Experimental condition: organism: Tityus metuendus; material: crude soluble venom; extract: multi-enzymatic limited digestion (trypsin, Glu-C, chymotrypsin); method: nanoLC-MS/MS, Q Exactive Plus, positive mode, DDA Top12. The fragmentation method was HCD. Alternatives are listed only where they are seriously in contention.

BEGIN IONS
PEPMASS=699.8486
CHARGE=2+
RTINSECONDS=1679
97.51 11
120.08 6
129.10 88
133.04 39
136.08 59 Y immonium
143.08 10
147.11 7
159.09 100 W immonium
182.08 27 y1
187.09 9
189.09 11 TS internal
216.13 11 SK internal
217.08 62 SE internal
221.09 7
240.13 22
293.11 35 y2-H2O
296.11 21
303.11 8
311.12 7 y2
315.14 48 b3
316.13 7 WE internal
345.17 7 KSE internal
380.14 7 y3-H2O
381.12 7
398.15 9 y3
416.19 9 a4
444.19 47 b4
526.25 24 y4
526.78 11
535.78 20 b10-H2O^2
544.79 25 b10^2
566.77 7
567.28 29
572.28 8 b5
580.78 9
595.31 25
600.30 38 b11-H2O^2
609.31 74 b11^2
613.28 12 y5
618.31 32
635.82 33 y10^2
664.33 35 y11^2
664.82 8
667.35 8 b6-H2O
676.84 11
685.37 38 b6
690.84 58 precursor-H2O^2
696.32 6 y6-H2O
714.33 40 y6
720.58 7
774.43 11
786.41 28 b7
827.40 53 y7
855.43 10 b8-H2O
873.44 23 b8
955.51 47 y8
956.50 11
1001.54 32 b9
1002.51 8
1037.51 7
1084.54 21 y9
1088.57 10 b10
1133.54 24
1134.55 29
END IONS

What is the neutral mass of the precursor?
Using (m/z − 1.00728) × 2, the mass is 1397.683 Da.

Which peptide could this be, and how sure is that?
AGWEKLTSKSEY [99%]

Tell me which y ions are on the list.
y1, y2, y3, y4, y5, y6, y7, y8, y9, y10 and y11.

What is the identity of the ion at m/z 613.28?
Assignment for m/z 613.28: y5, i.e. the last 5 residues (SKSEY), charge 1+.